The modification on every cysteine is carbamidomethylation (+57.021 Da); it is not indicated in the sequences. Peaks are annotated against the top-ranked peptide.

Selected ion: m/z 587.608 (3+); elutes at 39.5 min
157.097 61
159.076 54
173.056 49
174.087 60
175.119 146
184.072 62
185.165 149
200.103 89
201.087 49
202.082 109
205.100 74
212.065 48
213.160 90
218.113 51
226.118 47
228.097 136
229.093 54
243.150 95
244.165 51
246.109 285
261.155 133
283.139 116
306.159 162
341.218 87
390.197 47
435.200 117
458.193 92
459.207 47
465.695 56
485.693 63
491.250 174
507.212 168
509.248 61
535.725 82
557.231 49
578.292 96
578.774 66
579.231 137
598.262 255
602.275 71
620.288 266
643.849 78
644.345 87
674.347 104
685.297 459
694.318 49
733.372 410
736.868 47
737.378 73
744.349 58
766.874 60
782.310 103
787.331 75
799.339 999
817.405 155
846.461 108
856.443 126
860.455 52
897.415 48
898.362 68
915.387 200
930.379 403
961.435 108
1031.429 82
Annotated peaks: {"212.065": "b2-NH3", "229.093": "b2", "261.155": "y2", "390.197": "y3", "458.193": "b8++", "491.250": "y4", "602.275": "y5-H2O", "620.288": "y5", "733.372": "y6", "766.874": "y13++", "846.461": "y7", "915.387": "b8"}
Matches:
1) NNGKDEEQILETENK (90%)
Mods: none | Calculated mass: 1759.8224 Da | Explained intensity: 21% | Backbone bonds with an ion: 7 of 14 | Residues whose order the peaks leave open: G3-Q8, N14-K15
Another precursor seems to contribute: SGTMNSYEMR, charge 2, m/z 588.24; its peaks: y1 175.119, b3 246.109, y2 306.159, y3 435.200, y4 598.262, y5 685.297, y6 799.339, y7 930.379, y8 1031.429

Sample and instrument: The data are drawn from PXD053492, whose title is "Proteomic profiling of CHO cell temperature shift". Species sampled: Cricetulus griseus. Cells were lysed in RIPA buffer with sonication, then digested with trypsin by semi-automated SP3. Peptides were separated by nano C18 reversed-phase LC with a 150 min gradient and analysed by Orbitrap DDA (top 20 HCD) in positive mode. Proteins were subjected to digestion with trypsin. MS instrument: Orbitrap Eclipse | fragmentation: HCD.